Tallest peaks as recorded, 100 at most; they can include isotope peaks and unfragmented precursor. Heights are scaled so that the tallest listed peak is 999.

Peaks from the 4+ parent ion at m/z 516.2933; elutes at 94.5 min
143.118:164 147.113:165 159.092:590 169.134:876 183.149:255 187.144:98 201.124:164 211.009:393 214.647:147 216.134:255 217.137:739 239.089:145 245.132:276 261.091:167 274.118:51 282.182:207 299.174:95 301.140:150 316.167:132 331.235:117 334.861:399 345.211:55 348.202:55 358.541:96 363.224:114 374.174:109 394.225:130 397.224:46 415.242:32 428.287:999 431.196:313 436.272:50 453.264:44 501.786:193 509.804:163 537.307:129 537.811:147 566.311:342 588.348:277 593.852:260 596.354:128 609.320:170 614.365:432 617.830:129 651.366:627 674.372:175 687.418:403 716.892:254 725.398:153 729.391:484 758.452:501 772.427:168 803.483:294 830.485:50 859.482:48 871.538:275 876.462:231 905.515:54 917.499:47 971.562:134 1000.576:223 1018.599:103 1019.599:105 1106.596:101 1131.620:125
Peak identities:
147.113	y1
159.092	immonium W
201.124	y2-NH3
214.647	y4(2+)
216.134	b2
282.182	int IPA
299.174	y5-NH3(2+)
316.167	int PAF
331.235	y3
348.202	int PIH
397.224	int WPI
428.287	y4
431.196	int PAFD
453.264	b8(2+)
509.804	b9(2+)
593.852	b11(2+)
614.365	y5
729.391	y6
876.462	y7
905.515	b8
1018.599	b9
1019.599	b9 13C
Peptide call: SKPIHKVDIPAFDWPIAK (0.99)
Modified residues: none | Theoretical neutral mass: 2061.1411 Da | Intensity explained: 35% | Backbone bonds with an ion: 9 of 17 | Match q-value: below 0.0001 | Taxon: Caenorhabditis elegans | Neutral mass: 2061.144 Da

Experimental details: The specimen is from Caenorhabditis elegans. The sample: material: whole worms; extract: tryptic digest of worm lysate. Digestion enzyme: trypsin. Note that the instrument was Q Exactive.